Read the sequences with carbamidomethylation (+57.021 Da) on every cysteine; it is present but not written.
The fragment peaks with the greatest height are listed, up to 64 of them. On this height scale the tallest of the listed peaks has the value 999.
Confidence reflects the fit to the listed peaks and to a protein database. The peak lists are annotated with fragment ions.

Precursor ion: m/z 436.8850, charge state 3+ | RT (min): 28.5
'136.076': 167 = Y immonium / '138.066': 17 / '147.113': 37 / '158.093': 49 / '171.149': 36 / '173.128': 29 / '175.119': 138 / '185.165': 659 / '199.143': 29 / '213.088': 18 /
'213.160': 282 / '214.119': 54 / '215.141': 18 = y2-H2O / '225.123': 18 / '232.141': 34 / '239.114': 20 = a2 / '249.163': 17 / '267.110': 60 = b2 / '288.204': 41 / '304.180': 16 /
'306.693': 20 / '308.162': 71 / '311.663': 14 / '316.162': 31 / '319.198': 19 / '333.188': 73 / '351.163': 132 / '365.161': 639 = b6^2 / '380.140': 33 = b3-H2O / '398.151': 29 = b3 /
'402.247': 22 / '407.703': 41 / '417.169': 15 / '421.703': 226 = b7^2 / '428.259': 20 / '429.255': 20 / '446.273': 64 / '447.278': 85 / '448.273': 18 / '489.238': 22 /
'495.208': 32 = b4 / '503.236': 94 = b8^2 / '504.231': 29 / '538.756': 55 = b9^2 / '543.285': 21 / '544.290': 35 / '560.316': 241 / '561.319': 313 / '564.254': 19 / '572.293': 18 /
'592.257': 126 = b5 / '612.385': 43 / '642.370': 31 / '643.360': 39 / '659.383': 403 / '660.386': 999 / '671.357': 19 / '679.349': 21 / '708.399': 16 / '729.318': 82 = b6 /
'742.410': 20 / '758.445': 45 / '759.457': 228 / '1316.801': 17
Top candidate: HEMPPHIYAIT
Est. probability: 99%
Molecular formula: C60H89N15O16S
Calculated mass: 1307.6332 Da
Precursor error: -0.1 ppm
Intensity explained: 25%
Bonds covered: 8 of 10
Protein match: Myosin-9 (MYH9, P35579)
Measured neutral mass: 1307.633 Da
Termini: one end was not made by the enzyme
Order taken from the database: H1-E2, I10-T11

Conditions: The sample analysed here came from Homo sapiens. The enzyme used for digestion was trypsin. Run on Orbitrap Exploris 240, fragmented with HCD.